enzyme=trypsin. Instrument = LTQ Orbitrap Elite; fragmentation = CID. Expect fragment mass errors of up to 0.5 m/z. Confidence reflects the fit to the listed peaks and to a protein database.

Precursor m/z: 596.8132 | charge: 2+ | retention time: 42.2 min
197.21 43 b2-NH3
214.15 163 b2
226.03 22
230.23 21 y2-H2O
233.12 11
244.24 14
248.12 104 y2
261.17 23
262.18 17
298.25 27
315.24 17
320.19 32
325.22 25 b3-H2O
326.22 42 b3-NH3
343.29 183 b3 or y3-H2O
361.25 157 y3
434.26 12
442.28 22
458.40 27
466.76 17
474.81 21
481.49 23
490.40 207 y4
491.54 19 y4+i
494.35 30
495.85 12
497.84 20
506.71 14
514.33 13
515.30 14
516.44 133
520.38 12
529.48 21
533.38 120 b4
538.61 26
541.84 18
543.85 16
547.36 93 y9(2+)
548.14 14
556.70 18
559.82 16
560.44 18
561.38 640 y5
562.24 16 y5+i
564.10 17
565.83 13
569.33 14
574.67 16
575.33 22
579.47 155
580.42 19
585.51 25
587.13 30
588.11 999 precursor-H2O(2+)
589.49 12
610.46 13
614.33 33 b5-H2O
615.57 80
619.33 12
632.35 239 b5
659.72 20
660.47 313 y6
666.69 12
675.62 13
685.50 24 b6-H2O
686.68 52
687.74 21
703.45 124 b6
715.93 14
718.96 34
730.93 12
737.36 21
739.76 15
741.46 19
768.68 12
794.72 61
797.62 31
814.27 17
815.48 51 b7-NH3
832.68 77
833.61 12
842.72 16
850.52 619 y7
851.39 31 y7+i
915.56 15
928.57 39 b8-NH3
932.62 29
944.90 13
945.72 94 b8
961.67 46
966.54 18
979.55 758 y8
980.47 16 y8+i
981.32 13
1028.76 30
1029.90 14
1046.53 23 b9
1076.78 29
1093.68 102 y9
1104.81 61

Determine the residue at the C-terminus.
The residue is lysine (K).

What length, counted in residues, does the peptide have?
10 amino acid residues.

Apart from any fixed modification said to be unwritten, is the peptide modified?
Yes, oxidation to kynurenine on W4.

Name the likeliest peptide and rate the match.
* VNEW[Trp->Kynurenin]VAEITK 90%

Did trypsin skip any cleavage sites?
None were missed.